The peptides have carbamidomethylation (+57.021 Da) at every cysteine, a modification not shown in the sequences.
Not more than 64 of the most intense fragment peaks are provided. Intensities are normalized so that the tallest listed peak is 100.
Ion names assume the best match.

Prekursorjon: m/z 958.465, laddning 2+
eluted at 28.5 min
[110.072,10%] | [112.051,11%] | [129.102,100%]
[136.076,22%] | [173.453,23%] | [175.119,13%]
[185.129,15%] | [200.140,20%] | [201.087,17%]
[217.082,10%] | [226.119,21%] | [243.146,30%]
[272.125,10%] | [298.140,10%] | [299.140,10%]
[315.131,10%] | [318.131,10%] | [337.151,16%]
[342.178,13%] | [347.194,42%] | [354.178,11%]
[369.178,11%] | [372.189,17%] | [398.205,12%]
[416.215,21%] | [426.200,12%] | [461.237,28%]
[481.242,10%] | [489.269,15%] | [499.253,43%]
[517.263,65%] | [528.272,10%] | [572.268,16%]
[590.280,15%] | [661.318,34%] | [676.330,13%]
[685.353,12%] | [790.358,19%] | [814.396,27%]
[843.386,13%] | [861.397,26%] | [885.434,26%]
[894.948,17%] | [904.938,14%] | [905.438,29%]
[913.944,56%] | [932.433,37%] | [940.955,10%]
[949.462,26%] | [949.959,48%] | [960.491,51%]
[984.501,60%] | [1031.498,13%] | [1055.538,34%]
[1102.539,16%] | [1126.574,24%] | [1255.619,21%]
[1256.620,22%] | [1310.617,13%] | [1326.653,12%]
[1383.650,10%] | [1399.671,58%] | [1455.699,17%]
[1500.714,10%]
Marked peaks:
347.19	y3
461.24	y4
590.28	y5
661.32	y6
790.36	y7
861.40	y8
932.43	y9
1031.50	y10
1102.54	y11
1399.67	y14
1500.71	y15
200.14	b2
416.22	b4
517.26	b5
685.35	b7
814.40	b8
885.43	b9
984.50	b10
1055.54	b11
528.27	b11^2+
1126.57	b12
1255.62	b13
1326.65	b14
1455.70	b15
913.94	b18^2+
201.09	y2-H2O
572.27	y5-H2O
843.39	y8-H2O
398.21	b4-H2O
499.25	b5-H2O
904.94	b18-H2O^2+
905.44	b18-NH3^2+
489.27	a5
949.46	precursor-H2O^2+
949.96	precursor-NH3^2+
217.08	internal SE
243.15	internal NK
272.13	internal AEA
298.14	internal PAE
315.13	internal AEN
318.13	internal SET
354.18	internal ENK-H2O
369.18	internal PAEA
372.19	internal ENK
1256.62	b13 isotope
Hits:
#1 KASETPAEAVAAEAENKEA: confident, 99%
Share of listed intensity explained: 73%
Bonds covered: 14 of 18
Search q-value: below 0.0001

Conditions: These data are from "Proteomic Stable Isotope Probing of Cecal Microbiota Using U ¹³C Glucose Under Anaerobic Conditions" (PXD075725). Sample conditions: organism: mouse cecal microbiota; treatment: 100% U-13C glucose labelling; medium: deoxygenated M9 medium with 0.3 g/L sodium thioglycolate; setting: anaerobic incubation. Proteolysis was carried out with trypsin. The instrument in this experiment was Orbitrap Fusion Lumos; ions were fragmented by HCD.